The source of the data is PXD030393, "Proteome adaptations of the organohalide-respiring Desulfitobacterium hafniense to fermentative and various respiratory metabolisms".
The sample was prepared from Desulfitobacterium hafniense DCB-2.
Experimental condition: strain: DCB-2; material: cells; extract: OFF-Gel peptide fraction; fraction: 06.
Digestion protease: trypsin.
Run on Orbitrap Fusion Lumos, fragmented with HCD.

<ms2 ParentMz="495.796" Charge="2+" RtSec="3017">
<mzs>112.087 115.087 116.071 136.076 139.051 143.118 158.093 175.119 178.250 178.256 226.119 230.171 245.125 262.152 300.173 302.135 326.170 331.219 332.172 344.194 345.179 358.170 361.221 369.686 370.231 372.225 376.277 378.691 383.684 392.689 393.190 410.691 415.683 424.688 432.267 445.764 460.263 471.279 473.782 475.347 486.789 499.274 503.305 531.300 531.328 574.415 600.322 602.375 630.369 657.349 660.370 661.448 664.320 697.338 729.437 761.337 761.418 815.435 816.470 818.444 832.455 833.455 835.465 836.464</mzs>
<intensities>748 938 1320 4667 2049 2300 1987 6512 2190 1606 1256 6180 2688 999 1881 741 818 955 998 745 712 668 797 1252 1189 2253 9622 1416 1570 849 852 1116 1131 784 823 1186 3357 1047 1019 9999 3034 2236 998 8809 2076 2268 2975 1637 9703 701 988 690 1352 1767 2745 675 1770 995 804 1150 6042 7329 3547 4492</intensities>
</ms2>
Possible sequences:
- (tmt)-TEAVVSR - 99%
Formula: C39[13C]4H76N11[15N]O14 | Theoretical neutral mass: 989.5708 Da | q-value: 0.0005 | From protein: Transcriptional regulator, GntR family (Dhaf_2044, B8FRU3) | Protein positions: 71-77 | Taxon: Desulfitobacterium hafniense | Neutral mass: 989.577 Da | Peptide ends: one end was not made by the enzyme | Order taken from the database: none
What each peak is: 112.087 Imm-R-NH3, 158.093 y1-NH3, 175.119 y1, 230.171 whole tag, 245.125 y2-NH3, 262.152 y2, 331.219 b1, 344.194 y3-NH3, 361.221 y3, 432.267 a2, 460.263 b2, 486.789 parent-H2O²⁺, 503.305 a3, 531.300 b3, 531.328 y5, 602.375 a4, 630.369 b4, 660.370 y6, 729.437 b5, 816.470 b6